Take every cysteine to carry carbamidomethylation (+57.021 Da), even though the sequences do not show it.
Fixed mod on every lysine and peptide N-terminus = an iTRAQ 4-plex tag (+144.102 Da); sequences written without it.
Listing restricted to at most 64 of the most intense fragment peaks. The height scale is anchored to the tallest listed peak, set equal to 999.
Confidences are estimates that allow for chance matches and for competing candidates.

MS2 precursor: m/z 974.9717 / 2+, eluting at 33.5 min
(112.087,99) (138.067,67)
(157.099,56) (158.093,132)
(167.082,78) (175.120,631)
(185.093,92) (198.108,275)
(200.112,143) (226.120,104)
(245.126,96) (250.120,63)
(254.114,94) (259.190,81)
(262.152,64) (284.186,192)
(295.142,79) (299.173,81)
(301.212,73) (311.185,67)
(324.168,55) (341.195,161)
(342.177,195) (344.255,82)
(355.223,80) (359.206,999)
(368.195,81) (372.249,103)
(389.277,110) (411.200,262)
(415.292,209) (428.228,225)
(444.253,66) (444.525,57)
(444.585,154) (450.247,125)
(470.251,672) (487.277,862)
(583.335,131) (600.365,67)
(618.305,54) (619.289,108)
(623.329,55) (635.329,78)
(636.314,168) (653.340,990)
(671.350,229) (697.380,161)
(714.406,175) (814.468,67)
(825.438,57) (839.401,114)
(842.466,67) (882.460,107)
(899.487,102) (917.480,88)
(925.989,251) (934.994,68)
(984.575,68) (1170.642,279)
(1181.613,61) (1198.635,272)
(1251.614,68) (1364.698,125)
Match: RADLNQGIGEPQS[+79.9663]PSR, very strong, 99%
Mods: phosphorylation on S13 | Chemical formula: C74[13C]3H130N26[15N]O30P | Calculated monoisotopic mass: 1947.9286 Da | Share of listed intensity explained: 72% | Cleavages seen: 11 of 15 | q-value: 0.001 | Species: Homo sapiens | Precursor neutral mass: 1947.929 Da | Order not shown by the fragments: I8-E10, P11-S13
Fragment annotation: imm. R-NH3 112.087 | internal-PS-CO 157.099 | y1-NH3+ 158.093 | internal-PS-H2O 167.082 | y1+ 175.120 | internal-PS 185.093 | internal-PQ 226.120 | y2-NH3+ 245.126 | y2+ 262.152 | internal-QGI 299.173 | b1+ 301.212 | y3-H2O+ 341.195 | y3-NH3+ 342.177 | a2+ 344.255 | b2-NH3+ 355.223 | y3+ 359.206 | b2+ 372.249 | y4-H3PO4+ 428.228 | b3-NH3+ 470.251 | b3+ 487.277 | b4-NH3+ 583.335 | b4+ 600.365 | y6-H3PO4+ 653.340 | b5-NH3+ 697.380 | b5+ 714.406 | a6+ 814.468 | b6-NH3+ 825.438 | y8-H3PO4+ 839.401 | b6+ 842.466 | b7-NH3+ 882.460 | b7+ 899.487 | prec-H3PO4++ 925.989 | a10+ 1170.642 | b10-NH3+ 1181.613 | b10+ 1198.635 | y12-H3PO4+ 1251.614 | y13-H3PO4+ 1364.698

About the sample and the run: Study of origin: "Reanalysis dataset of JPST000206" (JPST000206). Sample organism: Homo sapiens. Recorded for this sample: strain: HCT116; material: cells; extract: IMAC phosphopeptide enrichment; itraq mix: metastatic clone (116, 117) and non-metastatic parent clone (114, 115). enzyme=trypsin. Source instrument: LTQ Orbitrap Velos.